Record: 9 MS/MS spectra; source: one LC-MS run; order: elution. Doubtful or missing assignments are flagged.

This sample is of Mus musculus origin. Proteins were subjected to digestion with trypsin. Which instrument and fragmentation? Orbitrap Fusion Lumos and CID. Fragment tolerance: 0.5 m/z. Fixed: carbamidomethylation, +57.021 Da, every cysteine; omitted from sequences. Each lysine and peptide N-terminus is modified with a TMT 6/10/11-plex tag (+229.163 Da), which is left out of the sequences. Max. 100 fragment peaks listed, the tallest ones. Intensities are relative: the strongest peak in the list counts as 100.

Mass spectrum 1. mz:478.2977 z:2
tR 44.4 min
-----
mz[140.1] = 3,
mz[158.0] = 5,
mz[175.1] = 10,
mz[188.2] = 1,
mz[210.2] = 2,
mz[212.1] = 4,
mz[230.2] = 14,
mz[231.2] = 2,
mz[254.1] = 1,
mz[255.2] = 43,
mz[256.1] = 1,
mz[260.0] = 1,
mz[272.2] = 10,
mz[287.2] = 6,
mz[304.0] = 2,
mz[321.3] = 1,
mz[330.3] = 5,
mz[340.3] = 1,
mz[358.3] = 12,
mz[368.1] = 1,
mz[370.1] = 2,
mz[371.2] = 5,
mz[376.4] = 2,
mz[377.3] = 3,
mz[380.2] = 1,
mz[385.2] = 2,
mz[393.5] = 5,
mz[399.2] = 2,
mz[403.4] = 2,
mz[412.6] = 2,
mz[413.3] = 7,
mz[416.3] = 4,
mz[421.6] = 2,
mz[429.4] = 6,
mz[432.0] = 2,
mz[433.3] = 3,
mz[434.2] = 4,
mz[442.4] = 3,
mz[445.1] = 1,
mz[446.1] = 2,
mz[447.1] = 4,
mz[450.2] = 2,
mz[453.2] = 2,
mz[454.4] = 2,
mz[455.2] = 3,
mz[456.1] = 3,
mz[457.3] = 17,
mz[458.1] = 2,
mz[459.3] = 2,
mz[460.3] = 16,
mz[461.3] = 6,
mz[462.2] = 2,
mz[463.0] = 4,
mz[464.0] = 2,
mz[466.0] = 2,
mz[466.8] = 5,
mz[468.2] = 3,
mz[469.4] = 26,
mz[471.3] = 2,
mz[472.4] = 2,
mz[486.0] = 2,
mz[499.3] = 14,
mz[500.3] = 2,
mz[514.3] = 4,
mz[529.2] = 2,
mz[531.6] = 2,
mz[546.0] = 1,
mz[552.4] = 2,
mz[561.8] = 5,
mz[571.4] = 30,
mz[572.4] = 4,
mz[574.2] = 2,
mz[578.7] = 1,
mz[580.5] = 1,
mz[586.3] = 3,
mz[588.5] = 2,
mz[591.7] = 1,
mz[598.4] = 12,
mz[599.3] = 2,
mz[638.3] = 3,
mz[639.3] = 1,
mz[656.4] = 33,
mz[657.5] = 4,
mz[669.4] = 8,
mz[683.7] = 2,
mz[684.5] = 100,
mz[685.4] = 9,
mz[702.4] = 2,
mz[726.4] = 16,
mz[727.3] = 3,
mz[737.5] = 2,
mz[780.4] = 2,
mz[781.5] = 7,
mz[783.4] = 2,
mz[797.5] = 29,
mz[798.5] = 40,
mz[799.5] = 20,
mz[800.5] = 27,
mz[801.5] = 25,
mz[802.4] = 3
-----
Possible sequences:
1. GAVGGLPR, 99%
Fragment ions: 175.1 y1; 272.2 y2; 385.2 y3; 442.4 y4; 499.3 y5; 598.4 y6; 669.4 y7; 287.2 b1; 358.3 b2; 457.3 b3; 514.3 b4; 571.4 b5; 684.5 b6; 781.5 b7; 255.2 y2-NH3; 330.3 a2; 429.4 a3; 656.4 a6; 469.4 p-H2O(2+); 458.1 b3 13C; 500.3 y5 13C; 572.4 b5 13C; 599.3 y6 13C; 685.4 b6 13C

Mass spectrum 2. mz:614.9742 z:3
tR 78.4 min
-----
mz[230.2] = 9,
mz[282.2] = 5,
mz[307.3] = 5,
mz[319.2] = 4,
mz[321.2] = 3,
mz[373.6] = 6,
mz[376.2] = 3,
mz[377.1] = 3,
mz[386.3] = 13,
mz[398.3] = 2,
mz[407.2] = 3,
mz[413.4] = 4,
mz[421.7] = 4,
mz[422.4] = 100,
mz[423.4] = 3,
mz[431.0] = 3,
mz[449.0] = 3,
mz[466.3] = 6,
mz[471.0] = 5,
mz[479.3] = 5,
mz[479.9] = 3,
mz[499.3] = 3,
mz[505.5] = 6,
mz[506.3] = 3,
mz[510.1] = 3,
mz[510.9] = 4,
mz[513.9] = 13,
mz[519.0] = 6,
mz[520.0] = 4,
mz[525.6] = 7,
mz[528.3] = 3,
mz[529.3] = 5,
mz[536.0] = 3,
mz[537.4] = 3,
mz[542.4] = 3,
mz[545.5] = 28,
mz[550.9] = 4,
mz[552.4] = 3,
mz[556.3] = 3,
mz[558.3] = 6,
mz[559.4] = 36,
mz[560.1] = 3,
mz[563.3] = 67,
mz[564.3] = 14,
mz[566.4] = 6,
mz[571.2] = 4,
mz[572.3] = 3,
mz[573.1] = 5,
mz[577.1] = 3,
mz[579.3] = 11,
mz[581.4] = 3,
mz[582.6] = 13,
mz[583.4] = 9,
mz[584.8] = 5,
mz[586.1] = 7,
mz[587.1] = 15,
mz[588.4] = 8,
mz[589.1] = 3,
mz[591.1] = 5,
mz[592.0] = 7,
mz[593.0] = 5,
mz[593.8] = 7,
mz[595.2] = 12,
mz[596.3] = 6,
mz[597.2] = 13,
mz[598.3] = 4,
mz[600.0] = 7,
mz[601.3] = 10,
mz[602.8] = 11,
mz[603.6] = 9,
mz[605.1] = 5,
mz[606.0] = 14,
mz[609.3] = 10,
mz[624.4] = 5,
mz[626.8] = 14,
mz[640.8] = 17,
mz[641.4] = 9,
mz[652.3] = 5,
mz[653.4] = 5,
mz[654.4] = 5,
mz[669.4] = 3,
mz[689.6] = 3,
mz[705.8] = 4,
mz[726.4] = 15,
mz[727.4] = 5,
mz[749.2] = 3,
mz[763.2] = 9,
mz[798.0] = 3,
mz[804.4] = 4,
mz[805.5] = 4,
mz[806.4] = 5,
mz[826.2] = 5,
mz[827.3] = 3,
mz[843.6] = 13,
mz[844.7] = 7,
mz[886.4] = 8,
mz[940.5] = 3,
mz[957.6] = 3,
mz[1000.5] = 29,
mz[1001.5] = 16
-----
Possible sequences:
1. RGVVSDNCYPFSGR, 99%
Fragment ions: 319.2 y3; 466.3 y4; 563.3 y5; 726.4 y6; 886.4 y7; 1000.5 y8; 558.3 y9(2+); 386.3 b1; 542.4 b3; 641.4 b4; 843.6 b6; 422.4 b6(2+); 957.6 b7; 559.4 b8(2+); 640.8 b9(2+); 763.2 b11(2+); 609.3 p-H2O(3+); 564.3 y5 13C; 727.4 y6 13C; 844.7 b6 13C; 1001.5 y8 13C

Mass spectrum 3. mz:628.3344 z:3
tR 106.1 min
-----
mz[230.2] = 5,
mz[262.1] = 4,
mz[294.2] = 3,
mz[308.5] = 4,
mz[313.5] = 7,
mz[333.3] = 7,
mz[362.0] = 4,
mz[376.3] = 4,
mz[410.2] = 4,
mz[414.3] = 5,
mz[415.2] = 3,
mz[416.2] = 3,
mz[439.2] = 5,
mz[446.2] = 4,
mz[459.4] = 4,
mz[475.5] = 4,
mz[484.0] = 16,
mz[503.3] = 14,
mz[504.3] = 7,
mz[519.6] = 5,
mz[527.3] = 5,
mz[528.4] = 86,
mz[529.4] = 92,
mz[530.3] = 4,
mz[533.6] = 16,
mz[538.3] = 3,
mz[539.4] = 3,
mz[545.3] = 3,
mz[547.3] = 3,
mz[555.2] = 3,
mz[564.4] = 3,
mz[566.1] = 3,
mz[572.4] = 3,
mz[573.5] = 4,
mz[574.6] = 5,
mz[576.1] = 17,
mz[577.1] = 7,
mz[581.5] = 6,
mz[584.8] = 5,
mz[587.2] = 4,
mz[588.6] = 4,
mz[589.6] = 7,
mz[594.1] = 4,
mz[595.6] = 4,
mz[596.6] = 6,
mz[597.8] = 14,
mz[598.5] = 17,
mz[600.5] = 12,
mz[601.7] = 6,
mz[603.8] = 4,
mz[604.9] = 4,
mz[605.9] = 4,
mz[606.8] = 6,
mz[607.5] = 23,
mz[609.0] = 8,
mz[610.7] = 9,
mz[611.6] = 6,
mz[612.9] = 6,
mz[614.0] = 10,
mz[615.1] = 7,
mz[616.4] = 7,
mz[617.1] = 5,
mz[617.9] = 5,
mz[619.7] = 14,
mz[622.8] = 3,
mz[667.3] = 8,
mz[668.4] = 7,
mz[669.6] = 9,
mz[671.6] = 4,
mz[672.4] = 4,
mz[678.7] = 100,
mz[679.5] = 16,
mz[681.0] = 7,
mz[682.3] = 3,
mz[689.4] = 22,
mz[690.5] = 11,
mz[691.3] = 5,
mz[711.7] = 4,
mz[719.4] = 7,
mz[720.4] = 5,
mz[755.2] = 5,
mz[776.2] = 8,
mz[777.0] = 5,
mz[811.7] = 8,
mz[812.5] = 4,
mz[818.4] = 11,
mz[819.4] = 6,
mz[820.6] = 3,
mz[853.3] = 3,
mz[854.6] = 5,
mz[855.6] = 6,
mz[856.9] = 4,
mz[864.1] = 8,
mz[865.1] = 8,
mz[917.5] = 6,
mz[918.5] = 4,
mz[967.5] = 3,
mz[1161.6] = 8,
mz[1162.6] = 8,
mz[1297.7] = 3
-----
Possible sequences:
1. LANPPPM(+15.99)VEGEGLASR, 99%
Fragment ions: 262.1 y2; 333.3 y3; 446.2 y4; 503.3 y5; 689.4 y7; 818.4 y8; 917.5 y9; 459.4 y9(2+); 1161.6 y11; 678.7 y13(2+); 414.3 b2; 528.4 b3; 484.0 b7(2+); 533.6 b8(2+); 597.8 b9(2+); 776.2 b13(2+); 811.7 b14(2+); 669.6 y13-H2O(2+); 607.5 b4-H2O; 690.5 y7 13C; 918.5 y9 13C

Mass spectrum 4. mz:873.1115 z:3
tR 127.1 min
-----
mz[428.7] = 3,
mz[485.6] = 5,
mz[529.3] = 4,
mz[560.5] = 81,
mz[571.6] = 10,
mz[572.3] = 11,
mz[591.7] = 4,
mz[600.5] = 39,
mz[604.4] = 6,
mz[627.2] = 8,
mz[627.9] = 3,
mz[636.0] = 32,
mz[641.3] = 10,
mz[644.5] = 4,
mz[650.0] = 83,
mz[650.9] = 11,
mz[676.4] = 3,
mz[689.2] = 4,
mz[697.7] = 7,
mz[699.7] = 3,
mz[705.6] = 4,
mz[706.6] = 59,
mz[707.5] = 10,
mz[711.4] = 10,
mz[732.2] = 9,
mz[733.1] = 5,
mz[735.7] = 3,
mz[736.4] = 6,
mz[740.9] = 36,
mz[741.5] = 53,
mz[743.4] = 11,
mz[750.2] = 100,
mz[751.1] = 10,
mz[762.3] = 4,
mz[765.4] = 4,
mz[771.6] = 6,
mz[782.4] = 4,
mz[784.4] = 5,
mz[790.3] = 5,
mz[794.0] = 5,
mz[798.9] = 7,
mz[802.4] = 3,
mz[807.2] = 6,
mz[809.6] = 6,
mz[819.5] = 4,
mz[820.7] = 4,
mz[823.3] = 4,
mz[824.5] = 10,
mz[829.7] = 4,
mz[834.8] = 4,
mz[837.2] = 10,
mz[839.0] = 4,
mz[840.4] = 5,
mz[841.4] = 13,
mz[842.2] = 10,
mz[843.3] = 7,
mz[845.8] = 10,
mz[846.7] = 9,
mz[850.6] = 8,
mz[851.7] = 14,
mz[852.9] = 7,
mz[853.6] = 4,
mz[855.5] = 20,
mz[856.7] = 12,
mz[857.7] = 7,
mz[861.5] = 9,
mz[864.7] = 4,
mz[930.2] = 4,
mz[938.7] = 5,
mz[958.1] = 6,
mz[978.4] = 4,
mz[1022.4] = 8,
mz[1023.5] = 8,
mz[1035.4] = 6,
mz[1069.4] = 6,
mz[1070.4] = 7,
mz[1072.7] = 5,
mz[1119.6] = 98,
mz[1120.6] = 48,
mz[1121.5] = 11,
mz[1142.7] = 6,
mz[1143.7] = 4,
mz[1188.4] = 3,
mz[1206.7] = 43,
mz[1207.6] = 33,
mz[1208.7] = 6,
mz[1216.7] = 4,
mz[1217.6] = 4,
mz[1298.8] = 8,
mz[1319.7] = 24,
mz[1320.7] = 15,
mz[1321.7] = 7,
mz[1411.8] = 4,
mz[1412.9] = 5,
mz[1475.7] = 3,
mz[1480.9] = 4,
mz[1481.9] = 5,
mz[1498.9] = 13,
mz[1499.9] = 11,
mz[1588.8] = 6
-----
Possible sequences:
1. GGHYVLNGDGVLSPPGTYEAAGTR, 99%
Fragment ions: 604.4 y6; 1022.4 y10; 1119.6 y11; 560.5 y11(2+); 1206.7 y12; 1319.7 y13; 1475.7 y15; 824.5 y17(2+); 644.5 b4; 743.4 b5; 1142.7 b9; 600.5 b10(2+); 1298.8 b11; 650.0 b11(2+); 1411.8 b12; 706.6 b12(2+); 1498.9 b13; 750.2 b13(2+); 850.6 y8-H2O; 740.9 b13-H2O(2+); 1120.6 y11 13C; 1143.7 b9 13C; 1207.6 y12 13C; 1320.7 y13 13C; 1499.9 b13 13C

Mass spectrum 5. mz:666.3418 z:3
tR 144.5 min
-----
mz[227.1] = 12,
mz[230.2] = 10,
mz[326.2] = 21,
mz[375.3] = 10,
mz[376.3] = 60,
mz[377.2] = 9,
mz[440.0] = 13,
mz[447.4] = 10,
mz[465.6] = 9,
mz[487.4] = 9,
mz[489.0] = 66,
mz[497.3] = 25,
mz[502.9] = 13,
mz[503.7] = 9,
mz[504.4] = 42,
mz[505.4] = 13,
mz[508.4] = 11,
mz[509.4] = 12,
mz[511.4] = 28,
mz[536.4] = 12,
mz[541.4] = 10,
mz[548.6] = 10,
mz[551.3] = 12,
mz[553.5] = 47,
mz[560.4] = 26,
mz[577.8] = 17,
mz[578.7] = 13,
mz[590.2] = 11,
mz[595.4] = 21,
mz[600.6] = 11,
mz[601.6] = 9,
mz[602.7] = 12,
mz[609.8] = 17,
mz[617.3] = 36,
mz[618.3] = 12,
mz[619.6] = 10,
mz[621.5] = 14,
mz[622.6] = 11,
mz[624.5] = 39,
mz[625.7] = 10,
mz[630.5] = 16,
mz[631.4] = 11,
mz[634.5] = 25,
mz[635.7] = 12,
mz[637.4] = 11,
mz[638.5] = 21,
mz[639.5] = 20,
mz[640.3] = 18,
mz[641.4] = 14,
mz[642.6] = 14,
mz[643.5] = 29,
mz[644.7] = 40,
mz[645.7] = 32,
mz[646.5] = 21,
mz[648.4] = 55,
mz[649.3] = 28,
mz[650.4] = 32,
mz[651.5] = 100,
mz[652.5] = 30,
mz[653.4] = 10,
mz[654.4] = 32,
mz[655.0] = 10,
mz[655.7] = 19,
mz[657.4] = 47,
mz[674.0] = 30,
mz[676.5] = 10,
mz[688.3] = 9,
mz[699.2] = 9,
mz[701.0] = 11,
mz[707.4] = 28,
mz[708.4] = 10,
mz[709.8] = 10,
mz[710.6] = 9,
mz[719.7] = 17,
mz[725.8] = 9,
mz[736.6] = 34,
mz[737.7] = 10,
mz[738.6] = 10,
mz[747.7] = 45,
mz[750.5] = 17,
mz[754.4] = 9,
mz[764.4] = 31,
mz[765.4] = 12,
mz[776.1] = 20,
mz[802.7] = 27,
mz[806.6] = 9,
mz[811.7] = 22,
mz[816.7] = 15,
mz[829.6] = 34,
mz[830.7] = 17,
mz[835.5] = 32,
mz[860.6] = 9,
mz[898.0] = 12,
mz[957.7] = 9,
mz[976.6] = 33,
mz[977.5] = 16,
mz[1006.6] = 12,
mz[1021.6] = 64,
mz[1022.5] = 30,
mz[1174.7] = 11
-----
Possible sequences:
1. DSQFGPCPEVFQK, 99%
Fragment ions: 376.3 y1; 504.4 y2; 651.5 y3; 750.5 y4; 976.6 y6; 489.0 y6(2+); 617.3 y8(2+); 719.7 y10(2+); 707.4 b4; 764.4 b5; 1021.6 b7; 511.4 b7(2+); 624.5 b9(2+); 674.0 b10(2+); 747.7 b11(2+); 811.7 b12(2+); 377.2 y1 13C; 505.4 y2 13C; 652.5 y3 13C; 708.4 b4 13C; 765.4 b5 13C; 977.5 y6 13C; 1022.5 b7 13C

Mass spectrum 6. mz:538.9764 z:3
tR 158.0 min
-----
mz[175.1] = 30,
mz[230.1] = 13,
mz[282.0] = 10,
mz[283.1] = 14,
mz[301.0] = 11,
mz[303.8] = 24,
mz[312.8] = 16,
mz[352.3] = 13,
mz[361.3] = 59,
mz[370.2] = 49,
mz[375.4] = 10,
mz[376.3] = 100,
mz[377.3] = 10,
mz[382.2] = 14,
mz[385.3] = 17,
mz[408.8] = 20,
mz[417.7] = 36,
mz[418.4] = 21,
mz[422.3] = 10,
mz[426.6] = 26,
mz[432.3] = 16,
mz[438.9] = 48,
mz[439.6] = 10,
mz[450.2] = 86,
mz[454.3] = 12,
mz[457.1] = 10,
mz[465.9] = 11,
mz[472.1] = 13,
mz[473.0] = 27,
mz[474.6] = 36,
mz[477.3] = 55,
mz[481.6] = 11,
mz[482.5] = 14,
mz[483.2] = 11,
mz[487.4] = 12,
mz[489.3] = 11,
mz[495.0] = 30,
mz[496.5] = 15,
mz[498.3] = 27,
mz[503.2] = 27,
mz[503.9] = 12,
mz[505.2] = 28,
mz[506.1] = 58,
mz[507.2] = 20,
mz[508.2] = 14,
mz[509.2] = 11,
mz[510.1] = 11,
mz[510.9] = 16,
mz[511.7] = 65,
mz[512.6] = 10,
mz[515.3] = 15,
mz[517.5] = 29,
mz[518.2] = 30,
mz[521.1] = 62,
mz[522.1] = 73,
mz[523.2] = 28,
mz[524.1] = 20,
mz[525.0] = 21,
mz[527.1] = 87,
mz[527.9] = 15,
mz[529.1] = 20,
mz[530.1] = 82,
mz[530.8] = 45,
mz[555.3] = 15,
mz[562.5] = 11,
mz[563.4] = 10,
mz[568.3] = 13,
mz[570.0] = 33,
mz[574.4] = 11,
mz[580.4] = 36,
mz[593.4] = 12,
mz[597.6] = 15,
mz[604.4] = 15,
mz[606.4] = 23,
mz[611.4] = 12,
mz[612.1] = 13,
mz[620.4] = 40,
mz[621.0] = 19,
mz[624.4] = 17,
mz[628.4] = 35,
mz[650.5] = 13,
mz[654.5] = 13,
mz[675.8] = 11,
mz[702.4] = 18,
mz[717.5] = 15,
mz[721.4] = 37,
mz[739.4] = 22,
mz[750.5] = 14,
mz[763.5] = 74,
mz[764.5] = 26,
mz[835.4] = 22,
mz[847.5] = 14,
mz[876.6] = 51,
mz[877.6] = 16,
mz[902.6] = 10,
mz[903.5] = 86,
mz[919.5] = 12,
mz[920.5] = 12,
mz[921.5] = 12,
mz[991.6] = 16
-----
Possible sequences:
1. YSIGLLDM(+15.99)TK, 99%
Fragment ions: 376.3 y1; 477.3 y2; 624.4 y3; 739.4 y4; 370.2 y4(2+); 511.7 y7(2+); 568.3 y8(2+); 612.1 y9(2+); 593.4 b3; 650.5 b4; 763.5 b5; 382.2 b5(2+); 876.6 b6; 438.9 b6(2+); 991.6 b7; 496.5 b7(2+); 570.0 b8(2+); 620.4 b9(2+); 377.3 y1 13C; 764.5 b5 13C; 877.6 b6 13C

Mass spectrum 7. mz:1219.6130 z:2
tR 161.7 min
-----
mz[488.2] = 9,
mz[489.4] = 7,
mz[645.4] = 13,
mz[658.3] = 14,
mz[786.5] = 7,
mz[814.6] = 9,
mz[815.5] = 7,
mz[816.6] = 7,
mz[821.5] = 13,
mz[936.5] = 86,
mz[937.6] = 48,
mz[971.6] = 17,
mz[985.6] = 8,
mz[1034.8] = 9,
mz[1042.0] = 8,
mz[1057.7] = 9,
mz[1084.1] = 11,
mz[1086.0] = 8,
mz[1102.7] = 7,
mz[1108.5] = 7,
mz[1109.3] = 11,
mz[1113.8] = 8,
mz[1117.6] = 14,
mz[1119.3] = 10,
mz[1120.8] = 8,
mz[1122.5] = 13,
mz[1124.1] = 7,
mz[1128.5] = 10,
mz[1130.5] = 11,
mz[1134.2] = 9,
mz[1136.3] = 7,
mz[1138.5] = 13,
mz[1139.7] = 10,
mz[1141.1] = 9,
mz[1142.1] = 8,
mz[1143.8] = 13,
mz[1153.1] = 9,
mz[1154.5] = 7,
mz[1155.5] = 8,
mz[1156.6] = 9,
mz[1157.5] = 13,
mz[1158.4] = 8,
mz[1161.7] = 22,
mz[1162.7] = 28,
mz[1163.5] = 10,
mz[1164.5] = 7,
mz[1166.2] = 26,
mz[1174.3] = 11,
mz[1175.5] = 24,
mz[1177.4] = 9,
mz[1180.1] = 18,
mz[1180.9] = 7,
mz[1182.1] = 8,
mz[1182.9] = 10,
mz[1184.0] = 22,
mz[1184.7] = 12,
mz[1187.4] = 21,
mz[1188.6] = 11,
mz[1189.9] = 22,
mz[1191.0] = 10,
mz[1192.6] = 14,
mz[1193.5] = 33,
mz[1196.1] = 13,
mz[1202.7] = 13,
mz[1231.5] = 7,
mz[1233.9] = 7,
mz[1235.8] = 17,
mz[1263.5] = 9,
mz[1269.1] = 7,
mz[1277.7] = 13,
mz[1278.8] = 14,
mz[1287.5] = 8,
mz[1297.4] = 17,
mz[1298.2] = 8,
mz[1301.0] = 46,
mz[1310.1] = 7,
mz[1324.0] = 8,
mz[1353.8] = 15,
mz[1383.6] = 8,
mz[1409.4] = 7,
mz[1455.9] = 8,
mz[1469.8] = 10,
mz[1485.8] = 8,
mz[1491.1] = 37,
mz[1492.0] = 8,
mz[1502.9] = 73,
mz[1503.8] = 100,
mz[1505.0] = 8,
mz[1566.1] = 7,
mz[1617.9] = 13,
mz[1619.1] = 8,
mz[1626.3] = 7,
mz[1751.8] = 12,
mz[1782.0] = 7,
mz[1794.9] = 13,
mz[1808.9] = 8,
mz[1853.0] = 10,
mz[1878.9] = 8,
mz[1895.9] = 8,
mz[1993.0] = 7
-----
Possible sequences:
1. EEVAYDPEDETILEEAK, 90%
Fragment ions: 1161.7 y8; 1502.9 y11; 1617.9 y12; 488.2 b2; 658.3 b4; 821.5 b5; 936.5 b6; 1162.7 b8; 1277.7 b9; 1143.8 y8-H2O; 1485.8 y11-NH3; 937.6 b6 13C; 1619.1 y12 13C

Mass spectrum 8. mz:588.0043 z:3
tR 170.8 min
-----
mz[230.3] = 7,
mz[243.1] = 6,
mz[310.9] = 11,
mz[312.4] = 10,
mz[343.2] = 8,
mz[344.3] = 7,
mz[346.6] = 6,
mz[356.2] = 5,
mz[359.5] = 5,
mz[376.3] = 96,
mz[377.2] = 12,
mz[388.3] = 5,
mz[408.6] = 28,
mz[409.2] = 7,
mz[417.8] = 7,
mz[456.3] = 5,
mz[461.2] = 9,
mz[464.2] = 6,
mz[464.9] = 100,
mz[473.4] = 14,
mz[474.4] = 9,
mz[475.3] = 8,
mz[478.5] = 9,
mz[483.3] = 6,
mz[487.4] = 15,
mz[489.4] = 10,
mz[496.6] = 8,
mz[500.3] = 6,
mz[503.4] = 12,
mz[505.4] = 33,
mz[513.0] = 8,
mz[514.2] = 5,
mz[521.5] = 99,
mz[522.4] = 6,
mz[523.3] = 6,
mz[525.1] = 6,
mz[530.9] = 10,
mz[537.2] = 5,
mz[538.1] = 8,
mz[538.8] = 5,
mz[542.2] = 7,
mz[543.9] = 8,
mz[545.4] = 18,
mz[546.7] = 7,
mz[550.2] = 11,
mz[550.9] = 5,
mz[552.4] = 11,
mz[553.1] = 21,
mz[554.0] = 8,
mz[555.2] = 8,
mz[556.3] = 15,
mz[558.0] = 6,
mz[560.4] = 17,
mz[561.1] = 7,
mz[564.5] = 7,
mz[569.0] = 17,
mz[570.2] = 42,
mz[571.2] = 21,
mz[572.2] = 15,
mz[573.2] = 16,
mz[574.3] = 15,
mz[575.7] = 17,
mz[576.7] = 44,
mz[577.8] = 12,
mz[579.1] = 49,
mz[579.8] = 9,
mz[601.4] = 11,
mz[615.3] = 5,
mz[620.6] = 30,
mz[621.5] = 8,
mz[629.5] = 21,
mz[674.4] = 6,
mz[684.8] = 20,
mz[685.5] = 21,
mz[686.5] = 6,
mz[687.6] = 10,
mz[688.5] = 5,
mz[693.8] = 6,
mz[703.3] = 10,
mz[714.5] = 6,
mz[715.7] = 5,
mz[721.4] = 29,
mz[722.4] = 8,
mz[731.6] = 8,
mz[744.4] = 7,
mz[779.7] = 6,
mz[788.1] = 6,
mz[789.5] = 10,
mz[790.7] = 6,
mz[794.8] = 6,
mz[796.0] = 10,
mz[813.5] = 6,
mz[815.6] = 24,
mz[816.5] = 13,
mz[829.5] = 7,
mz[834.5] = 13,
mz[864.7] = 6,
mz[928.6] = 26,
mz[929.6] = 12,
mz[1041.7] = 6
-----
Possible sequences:
1. NLQETLIDTEK, 98%
Fragment ions: 376.3 y1; 505.4 y2; 721.4 y4; 834.5 y5; 417.8 y5(2+); 714.5 b4; 815.6 b5; 408.6 b5(2+); 928.6 b6; 464.9 b6(2+); 1041.7 b7; 521.5 b7(2+); 579.1 b8(2+); 629.5 b9(2+); 570.2 b8-H2O(2+); 620.6 b9-H2O(2+); 377.2 y1 13C; 722.4 y4 13C; 816.5 b5 13C; 929.6 b6 13C

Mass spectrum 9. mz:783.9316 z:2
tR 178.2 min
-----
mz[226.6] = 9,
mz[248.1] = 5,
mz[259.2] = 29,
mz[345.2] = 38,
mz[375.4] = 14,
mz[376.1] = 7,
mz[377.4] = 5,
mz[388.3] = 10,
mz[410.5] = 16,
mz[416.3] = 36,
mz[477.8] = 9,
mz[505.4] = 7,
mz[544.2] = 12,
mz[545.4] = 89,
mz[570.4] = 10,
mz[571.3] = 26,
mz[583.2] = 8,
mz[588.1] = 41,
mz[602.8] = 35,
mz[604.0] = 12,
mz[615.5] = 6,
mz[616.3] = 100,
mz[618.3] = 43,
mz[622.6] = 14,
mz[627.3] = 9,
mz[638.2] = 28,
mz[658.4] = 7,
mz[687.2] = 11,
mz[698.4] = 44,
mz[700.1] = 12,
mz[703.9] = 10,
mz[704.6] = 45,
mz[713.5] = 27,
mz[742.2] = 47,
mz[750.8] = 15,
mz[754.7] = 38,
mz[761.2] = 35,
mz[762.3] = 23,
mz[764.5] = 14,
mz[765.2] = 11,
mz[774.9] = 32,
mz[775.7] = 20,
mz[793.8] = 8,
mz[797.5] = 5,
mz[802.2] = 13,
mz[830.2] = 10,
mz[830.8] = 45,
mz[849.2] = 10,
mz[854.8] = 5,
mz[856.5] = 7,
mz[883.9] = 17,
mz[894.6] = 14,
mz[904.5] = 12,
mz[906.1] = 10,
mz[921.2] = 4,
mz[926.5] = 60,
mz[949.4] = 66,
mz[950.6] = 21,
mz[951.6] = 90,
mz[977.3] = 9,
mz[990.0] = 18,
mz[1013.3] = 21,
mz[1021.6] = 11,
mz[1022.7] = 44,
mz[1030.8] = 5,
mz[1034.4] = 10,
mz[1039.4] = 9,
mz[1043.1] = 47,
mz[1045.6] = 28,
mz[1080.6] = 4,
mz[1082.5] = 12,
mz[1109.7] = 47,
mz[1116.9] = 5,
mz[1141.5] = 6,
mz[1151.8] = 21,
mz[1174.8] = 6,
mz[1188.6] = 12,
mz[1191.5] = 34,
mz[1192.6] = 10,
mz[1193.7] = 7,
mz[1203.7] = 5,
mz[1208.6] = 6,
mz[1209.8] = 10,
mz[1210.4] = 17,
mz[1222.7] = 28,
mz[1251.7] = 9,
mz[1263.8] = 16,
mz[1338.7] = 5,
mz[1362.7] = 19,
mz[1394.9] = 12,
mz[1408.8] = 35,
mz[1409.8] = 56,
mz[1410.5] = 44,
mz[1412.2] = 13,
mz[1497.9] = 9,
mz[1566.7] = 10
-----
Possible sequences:
1. DAEAWFLEK, 50%
2. DAEAWFIEK, 50%
Leucine and isoleucine cannot be told apart here.
Fragment ions (top candidate): 376.1 y1; 505.4 y2; 618.3 y3; 951.6 y5; 1022.7 y6; 1151.8 y7; 1222.7 y8; 345.2 b1; 416.3 b2; 545.4 b3; 616.3 b4; 802.2 b5; 949.4 b6; 1191.5 b8; 388.3 a2; 774.9 p-H2O(2+); 950.6 b6 13C; 1192.6 b8 13C